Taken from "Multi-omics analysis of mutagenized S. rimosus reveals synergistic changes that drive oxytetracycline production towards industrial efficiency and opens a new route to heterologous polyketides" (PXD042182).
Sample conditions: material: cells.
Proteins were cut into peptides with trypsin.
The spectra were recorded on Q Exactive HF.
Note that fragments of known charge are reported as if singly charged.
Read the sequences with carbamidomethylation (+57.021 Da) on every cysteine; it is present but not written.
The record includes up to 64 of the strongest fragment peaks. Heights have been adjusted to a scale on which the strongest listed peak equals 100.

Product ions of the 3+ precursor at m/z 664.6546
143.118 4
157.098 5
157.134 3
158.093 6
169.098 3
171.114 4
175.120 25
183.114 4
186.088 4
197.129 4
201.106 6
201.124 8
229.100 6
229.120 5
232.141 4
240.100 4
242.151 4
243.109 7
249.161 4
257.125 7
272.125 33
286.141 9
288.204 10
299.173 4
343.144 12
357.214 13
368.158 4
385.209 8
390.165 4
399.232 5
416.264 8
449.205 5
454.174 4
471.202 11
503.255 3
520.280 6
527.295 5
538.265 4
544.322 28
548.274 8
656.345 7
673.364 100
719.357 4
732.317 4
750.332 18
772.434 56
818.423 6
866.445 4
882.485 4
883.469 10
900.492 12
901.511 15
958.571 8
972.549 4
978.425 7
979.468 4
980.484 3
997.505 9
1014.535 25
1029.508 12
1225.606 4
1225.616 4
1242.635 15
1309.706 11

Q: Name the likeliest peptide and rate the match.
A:
#1 VGDLYSDPMNQVEQQLR (99%)

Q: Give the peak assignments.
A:
673.364  y5
772.434  y6
272.125  b3
544.322  y4
1014.535  y8
175.120  y1
750.332  b7
1242.635  y10
357.214  a4
343.144  internal PMN
900.492  y7
471.202  internal PMNQ
883.469  y7-NH3
288.204  y2
997.505  y8-NH3
286.141  internal GDL
416.264  y3
548.274  b5
201.124  internal DL-CO
385.209  b4
978.425  b9
656.345  y5-NH3
257.125  internal QQ
243.109  internal NQ
158.093  y1-NH3
520.280  a5
201.106  internal PM-CO
229.100  internal PM
527.295  y4-NH3
157.098  b2
399.232  y3-NH3
449.205  internal GDLY
229.120  internal DL
1225.606  y10-NH3
732.317  b7-H2O
882.485  y7-H2O
242.151  internal QL